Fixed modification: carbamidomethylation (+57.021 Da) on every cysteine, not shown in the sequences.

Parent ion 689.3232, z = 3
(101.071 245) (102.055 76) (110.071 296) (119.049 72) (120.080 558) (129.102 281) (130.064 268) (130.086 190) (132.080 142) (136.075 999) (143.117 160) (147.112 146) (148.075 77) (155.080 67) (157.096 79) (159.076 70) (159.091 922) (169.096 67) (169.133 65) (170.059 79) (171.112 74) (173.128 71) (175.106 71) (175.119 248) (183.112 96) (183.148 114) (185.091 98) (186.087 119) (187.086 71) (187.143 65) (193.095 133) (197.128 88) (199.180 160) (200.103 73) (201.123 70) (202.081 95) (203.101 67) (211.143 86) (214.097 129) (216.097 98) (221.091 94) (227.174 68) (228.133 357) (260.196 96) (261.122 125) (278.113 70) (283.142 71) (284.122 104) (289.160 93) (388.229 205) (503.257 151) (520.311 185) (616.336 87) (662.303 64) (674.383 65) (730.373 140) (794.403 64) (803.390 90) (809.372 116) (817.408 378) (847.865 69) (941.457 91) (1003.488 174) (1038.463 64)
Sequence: TTQAFSQNNAWSNLDVNR (confident, 99%)
Chemical formula: C87H132N28O31
Precursor error: -6.6 ppm
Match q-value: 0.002
Precursor neutral mass: 2064.948 Da
Order not fixed by the main ion series: Q3-A10
Marked peaks: 175.119 = y1; 289.160 = y2; 388.229 = y3; 503.257 = y4; 616.336 = y5; 730.373 = y6; 817.408 = y7; 1003.488 = y8; 203.101 = b2; 185.091 = b2-H2O; 175.106 = a2; 101.071 = imm Q; 120.080 = imm F; 159.091 = imm W

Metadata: The proteins had been digested by trypsin. The fragmentation method was HCD, and the measurements were made on Q Exactive.